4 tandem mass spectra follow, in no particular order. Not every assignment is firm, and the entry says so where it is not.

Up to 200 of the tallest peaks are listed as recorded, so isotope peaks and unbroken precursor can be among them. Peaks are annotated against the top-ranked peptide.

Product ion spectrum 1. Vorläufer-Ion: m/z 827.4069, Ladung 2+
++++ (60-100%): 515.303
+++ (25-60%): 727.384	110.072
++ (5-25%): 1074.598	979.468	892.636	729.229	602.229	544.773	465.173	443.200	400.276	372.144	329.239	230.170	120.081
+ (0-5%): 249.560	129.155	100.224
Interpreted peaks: 515.303 [b3+] | 110.072 [H immonium] | 727.384 [b5+] | 329.239 [b1+] | 979.468 [b7+] | 230.170 [whole tag] | 400.276 [b2+] | 465.173 [internal DPDH] | 120.081 [F immonium] | 602.229 [internal PDHDH]
Candidate peptides: {"(tmt)-VADPDHDHTGFLT": "fair"}
Neutral mass: 1652.799 Da

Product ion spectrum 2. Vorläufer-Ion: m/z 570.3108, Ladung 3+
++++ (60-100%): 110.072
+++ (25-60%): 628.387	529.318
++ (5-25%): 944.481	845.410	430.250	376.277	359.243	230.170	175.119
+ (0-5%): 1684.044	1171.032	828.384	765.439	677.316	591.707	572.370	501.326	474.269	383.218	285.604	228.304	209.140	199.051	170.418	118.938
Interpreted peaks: 110.072 [H immonium] | 628.387 [b4+] | 529.318 [b3+] | 430.250 [b2+] | 175.119 [y1+] | 845.410 [y7+] | 230.170 [whole tag] | 944.481 [y8+] | 359.243 [y3+] | 828.384 [y7-NH3+] | 474.269 [y4+] | 765.439 [b5+] | 501.326 [a3+]
Candidate peptides: {"(tmt)-EAVVHVNQEDLAR": "firm"}
PTMs: a TMT 6/10/11-plex tag on the N-terminus
Calculated mass: 1707.9107 Da
Explained intensity: 86%
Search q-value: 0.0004
Species: Homo sapiens
Neutral mass: 1707.911 Da
Termini: one end was not made by the enzyme
Order taken from the database: E1-A2, N7-E9, L11-A12

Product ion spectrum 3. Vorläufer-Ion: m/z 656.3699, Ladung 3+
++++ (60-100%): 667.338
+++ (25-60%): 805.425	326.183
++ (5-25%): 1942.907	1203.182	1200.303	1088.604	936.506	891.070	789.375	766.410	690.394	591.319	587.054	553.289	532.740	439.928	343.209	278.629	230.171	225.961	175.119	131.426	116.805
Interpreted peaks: 667.338 [b3+] | 326.183 [y3-NH3+] | 805.425 [y7+] | 936.506 [b6+] | 766.410 [b4+] | 690.394 [y6+] | 175.119 [y1+] | 343.209 [y3+] | 1088.604 [y10+] | 553.289 [b2+] | 591.319 [y5+] | 230.171 [whole tag]
Candidate peptides: {"(tmt)-H(cam)ENVIGLLDVFTPAR": "fair"}
Neutral mass: 1966.088 Da

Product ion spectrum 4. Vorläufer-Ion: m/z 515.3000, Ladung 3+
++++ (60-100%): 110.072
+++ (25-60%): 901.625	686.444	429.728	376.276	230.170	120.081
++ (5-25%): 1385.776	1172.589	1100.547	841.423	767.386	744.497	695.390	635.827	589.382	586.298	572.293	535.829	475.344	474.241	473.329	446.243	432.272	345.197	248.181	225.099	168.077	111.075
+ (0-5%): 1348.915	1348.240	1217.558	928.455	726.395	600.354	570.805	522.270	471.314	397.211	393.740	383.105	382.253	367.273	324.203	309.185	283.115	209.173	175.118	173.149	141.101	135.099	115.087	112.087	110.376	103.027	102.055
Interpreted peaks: 230.170 [whole tag] | 686.444 [y4+] | 376.276 [y1+] | 429.728 [b5++] | 841.423 [b5-NH3+] | 474.241 [b2+] | 345.197 [b1+] | 535.829 [y7++] | 475.344 [y2+] | 446.243 [a2+] | 589.382 [y3+] | 600.354 [y8++] | 102.055 [E immonium] | 726.395 [b4-NH3+] | 112.087 [R-NH3 immonium]
Candidate peptides: {"(tmt)-DELRDPNVK(tmt)": "firm"}
PTMs: a TMT 6/10/11-plex tag on the N-terminus and a TMT 6/10/11-plex tag on K9
Calculated mass: 1542.8772 Da
Explained intensity: 41%
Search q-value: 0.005
Species: Homo sapiens
Neutral mass: 1542.878 Da
Termini: one end was not made by the enzyme
Order taken from the database: L3-D5

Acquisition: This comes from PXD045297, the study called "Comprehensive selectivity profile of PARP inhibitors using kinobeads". Sample origin: Homo sapiens. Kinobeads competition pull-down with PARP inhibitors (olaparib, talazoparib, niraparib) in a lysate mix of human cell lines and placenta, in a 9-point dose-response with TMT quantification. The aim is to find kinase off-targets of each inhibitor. Digestion protease: trypsin.